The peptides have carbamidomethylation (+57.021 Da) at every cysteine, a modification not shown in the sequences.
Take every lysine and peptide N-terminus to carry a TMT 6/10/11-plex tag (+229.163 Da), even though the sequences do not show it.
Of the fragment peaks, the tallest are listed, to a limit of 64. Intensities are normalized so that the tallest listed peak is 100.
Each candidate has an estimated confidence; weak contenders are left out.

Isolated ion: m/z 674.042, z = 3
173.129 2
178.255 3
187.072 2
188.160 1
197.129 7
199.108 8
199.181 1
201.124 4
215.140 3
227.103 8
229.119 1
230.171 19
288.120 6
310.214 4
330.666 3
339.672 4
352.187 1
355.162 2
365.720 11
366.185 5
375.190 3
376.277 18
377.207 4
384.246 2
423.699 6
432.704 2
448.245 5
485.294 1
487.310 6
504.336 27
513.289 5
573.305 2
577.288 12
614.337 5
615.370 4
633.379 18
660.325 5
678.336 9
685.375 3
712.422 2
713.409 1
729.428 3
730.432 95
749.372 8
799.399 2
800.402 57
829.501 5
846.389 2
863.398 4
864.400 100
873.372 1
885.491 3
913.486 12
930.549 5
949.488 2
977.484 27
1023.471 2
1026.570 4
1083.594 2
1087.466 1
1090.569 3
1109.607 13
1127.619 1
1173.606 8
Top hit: M[Oxidation]AETADILTVPEQK
How sure: high, 99%
Mods: oxidation on M1
Formula: C82[13C]8H152N18[15N]2O29S
Intensity explained: 89%
Bonds covered: 13 of 13
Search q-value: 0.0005
Organism: Desulfitobacterium hafniense
Peptide ends: one end was not made by the enzyme
Order not fixed by the main ion series: none
Matched peaks: 376.277 is y1, 504.336 is y2, 633.379 is y3, 730.432 is y4, 365.720 is y4^2, 829.501 is y5, 930.549 is y6, 377.207 is b1, 448.245 is b2, 577.288 is b3, 678.336 is b4, 749.372 is b5, 864.400 is b6, 977.484 is b7, 1090.569 is b8, 487.310 is y2-NH3, 615.370 is y3-H2O, 712.422 is y4-H2O, 713.409 is y4-NH3, 384.246 is b2-CH4SO, 513.289 is b3-CH4SO, 614.337 is b4-CH4SO, 660.325 is b4-H2O, 685.375 is b5-CH4SO, 800.402 is b6-CH4SO, 846.389 is b6-H2O, 913.486 is b7-CH4SO, 1026.570 is b8-CH4SO, 1127.619 is b9-CH4SO, 1173.606 is b9-H2O, 949.488 is a7, 173.129 is internal TV-CO, 187.072 is internal AD, 197.129 is internal VP, 199.108 is internal PE-CO, 201.124 is internal TV, 215.140 is internal LT, 227.103 is internal PE, 229.119 is internal DI, 288.120 is internal TAD, 355.162 is internal PEQ, 230.171 is intact tag

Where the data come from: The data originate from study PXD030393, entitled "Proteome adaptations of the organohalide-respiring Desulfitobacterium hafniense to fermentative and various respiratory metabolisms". Source species: Desulfitobacterium hafniense DCB-2. Conditions of this sample: strain: DCB-2; material: cells; extract: OFF-Gel peptide fraction; fraction: 01. Enzymatic digestion was performed using trypsin. Note that the data were acquired on Orbitrap Fusion Lumos with HCD fragmentation.